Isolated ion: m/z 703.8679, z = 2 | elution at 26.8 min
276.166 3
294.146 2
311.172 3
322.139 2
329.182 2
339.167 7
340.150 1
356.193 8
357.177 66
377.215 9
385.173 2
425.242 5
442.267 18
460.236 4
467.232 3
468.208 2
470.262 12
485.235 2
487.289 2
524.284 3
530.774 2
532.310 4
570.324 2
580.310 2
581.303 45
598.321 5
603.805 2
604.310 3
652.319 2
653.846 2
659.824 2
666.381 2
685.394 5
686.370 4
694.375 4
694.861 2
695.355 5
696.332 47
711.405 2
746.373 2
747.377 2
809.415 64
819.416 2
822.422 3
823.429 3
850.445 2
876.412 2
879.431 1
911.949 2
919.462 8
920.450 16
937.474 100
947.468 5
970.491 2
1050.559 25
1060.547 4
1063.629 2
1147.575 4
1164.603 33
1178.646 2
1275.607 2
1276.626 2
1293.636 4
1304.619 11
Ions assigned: y8 = 937.474, b3 = 357.177, y7 = 809.415, y6 = 696.332, y5 = 581.303, y10 = 1164.603, y9 = 1050.559, a4 = 442.267, y8-NH3 = 920.450, b4 = 470.262, y3 = 377.215, internal NIQ = 356.193, y8-H2O = 919.462, b3-H2O = 339.167, b5 = 598.321, parent-NH3++ = 695.355, y11 = 1293.636, y8-H2O++ = 460.236, b6-NH3 = 694.375, y10-NH3 = 1147.575, y4 = 524.284, y2 = 276.166, b5-H2O = 580.310, internal ENIQ = 485.235, y11-NH3 = 1276.626, b6 = 711.405, a5 = 570.324, a3 = 329.182, parent-H2O++ = 694.861, b3-NH3 = 340.150
Interpretation: LENIQLDGFTTR
ID confidence: near certain
Close rivals: none in contention
Theoretical neutral mass: 1405.7201 Da
Intensity explained: 85%
Backbone bonds with an ion: 10 of 11
Source protein: UDP-N-acetylmuramate--L-alanine ligase (murC, Q1D0T1)
Position in protein: 255-266
Observed mass: 1405.721 Da

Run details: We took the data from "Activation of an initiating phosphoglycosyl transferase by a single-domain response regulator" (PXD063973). Organism: Myxococcus xanthus DK 1622. The sample: strain: DK1622 background; material: cells. Proteolysis was carried out with trypsin. MS/MS on Orbitrap Exploris 480, fragmentation by HCD.